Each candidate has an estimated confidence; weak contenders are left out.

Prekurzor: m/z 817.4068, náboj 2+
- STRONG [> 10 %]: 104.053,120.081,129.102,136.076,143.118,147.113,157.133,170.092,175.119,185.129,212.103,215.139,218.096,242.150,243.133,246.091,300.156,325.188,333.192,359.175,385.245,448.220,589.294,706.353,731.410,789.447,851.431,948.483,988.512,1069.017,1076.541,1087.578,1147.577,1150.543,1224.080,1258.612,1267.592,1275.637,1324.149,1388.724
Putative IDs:
- NMLQAQELCSELVR [secure, 99%]
PTMs: none; Mass error: +1.6 ppm; Bonds covered: 7 of 13; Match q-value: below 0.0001; Protein: 3-dehydroquinate synthase (aroB, B2URF8); Position in protein: 78-91; Precursor neutral mass: 1632.799 Da
Fragment ions: 104.05 imm(M), 175.12 y1, 215.14 int EL-CO, 218.10 a2, 242.15 int LQ, 243.13 int EL, 246.09 b2, 359.18 b3, 706.35 y6, 948.48 y8, 1076.54 y9, 1147.58 y10, 1258.61 y11-NH3, 1275.64 y11, 1388.72 y12
Probable co-eluting peptide: IACEMVEQGLIDWK (2+), giving 147.11 y1, 185.13 b2, 333.19 y2, 448.22 y3, 731.41 y6, 988.51 y8, 1087.58 y9

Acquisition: Material from Akkermansia muciniphila ATCC BAA-835 was analysed. Conditions of this sample: strain: MucT (ATCC BAA-835); material: cells; medium: basal medium; treatment: vehicle control; time: 21 h. Digested with trypsin. Spectra were recorded on Orbitrap Exploris 480 using HCD fragmentation.